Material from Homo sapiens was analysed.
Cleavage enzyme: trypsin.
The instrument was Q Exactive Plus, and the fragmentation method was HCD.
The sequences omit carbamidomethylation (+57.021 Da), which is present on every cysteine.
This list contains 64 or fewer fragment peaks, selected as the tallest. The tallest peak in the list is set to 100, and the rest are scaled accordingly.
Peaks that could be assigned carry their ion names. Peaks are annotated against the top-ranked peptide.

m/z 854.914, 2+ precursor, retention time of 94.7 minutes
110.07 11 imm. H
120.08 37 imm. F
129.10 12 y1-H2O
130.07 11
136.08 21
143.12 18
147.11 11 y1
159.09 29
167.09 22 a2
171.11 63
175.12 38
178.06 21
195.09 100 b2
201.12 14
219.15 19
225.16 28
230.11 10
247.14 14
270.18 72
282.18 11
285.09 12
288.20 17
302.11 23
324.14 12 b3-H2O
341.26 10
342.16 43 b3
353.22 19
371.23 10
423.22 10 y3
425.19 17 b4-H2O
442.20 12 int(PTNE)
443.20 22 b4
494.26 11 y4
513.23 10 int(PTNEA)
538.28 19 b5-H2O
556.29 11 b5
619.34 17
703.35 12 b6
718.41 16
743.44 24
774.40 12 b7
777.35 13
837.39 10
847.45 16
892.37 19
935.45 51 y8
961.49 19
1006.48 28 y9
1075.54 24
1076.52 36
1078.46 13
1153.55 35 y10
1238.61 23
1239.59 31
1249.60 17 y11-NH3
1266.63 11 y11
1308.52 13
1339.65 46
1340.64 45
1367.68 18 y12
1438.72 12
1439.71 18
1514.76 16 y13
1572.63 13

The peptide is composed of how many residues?
A total of 15 residues.

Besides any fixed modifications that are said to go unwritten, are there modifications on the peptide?
No, nothing to report.

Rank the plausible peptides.
GHFTLFAPTNEAFEK
Certainty: 99%
Also possible: none

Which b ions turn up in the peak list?
b2, b3, b4, b5, b6 and b7.

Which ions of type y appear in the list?
y1, y3, y4, y8, y9, y10, y11, y12 and y13.

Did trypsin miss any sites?
Missed sites: 0.